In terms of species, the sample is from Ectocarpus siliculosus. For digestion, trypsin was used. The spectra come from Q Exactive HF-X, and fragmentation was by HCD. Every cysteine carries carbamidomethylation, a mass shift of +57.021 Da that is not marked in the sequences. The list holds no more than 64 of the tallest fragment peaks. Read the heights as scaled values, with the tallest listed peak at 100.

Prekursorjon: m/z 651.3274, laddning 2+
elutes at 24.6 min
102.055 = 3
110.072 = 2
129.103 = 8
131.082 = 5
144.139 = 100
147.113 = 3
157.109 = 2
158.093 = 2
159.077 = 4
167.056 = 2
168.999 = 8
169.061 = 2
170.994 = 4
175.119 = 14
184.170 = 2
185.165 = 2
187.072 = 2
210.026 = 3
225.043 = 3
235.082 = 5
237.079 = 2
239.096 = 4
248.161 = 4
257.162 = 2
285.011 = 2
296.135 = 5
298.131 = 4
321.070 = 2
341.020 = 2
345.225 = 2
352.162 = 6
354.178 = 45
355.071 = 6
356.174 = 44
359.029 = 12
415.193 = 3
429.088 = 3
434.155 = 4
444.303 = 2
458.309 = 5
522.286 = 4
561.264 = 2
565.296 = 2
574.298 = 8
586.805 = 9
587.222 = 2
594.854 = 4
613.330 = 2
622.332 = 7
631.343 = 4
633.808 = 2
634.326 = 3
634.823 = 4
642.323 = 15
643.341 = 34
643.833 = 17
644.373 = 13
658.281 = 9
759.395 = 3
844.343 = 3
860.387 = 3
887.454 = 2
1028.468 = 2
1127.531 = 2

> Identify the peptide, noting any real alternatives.
EERQN(+0.98)GEIAVR (almost certain, 98%)

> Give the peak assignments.
a1 = 102.055; y1-H2O = 157.109; y1-NH3 = 158.093; y1 = 175.119; y2-NH3 = 257.162; y3 = 345.225; b3 = 415.193; y4 = 458.309; y9++ = 522.286; y10++ = 586.805; precursor-H2O++ = 642.323; y6 = 644.373; b5 = 658.281; y7 = 759.395; b7 = 844.343; y8 = 887.454; b9 = 1028.468; b10 = 1127.531

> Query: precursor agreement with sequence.
+2.4 ppm, based on a calculated m/z of 651.3258.

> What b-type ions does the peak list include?
b3, b5, b7, b9 and b10.